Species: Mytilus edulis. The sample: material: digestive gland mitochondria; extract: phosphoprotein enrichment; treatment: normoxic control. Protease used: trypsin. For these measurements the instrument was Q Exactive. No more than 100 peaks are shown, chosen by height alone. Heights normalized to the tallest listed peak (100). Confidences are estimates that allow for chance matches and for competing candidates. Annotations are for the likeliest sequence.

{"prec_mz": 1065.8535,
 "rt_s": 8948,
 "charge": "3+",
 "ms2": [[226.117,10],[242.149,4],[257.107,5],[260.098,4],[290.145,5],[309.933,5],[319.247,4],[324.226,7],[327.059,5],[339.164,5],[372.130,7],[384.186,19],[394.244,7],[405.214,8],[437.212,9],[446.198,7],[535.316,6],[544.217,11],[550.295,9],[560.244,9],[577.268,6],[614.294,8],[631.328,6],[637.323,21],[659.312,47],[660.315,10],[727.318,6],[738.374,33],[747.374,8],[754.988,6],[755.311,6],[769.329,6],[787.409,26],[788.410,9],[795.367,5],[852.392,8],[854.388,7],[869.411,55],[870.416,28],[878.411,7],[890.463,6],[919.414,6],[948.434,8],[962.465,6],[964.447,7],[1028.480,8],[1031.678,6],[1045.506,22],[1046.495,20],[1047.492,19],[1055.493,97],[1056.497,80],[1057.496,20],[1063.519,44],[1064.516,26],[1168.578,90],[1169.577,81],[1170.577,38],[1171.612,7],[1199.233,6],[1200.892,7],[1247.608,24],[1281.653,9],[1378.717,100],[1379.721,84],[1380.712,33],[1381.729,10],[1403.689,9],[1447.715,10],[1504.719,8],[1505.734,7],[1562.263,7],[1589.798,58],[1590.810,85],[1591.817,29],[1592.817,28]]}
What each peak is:
290.145 y2+
437.212 y3+
550.295 y4+
637.323 y5+
738.374 y6+
869.411 y7+
1055.493 y8+
1168.578 y9+
1281.653 y10+
1378.717 y11+
1589.798 y13+
405.214 b3+
964.447 b8+
1063.519 b9+
852.392 b15++
1045.506 b9-H2O+
1046.495 b9-NH3+
226.117 int(PQ)
324.226 int(PIL)
372.130 int(NC[Carbamidomethyl]P)
384.186 int(PTAN)
446.198 int(PQGY)
544.217 int(PTANC[Carbamidomethyl])
560.244 int(PQGYN)
659.312 int(PQGYNV)
660.315 int(PQGYNV) M+1
870.416 y7+ M+1
1047.492 b9-NH3+ M+1
1056.497 y8+ M+1
1057.496 y8+ M+2
1064.516 b9+ M+1
1169.577 y9+ M+1
1170.577 y9+ M+2
1379.721 y11+ M+1
1590.810 y13+ M+1
1591.817 y13+ M+2
1592.817 y13+ M+3
Best candidate: EFKPQGYNVPTANC[Carbamidomethyl]PNPILWMTSLFDR
Confidence: 0.99
PTMs: carbamidomethylation on C14
Elemental formula: C145H215N37O41S2
Calculated monoisotopic mass: 3194.5318 Da
Explained intensity: 79%
Cleavages seen: 15 of 26
Protein: NAD-dependent epimerase/dehydratase domain-containing protein (MEDL_32712, A0A8S3SEA7)
Residues: 275-301
Protein's organism: Mytilus edulis
Stretches of unproven order: E1-K3, P4-N8, P10-C14, D26-R27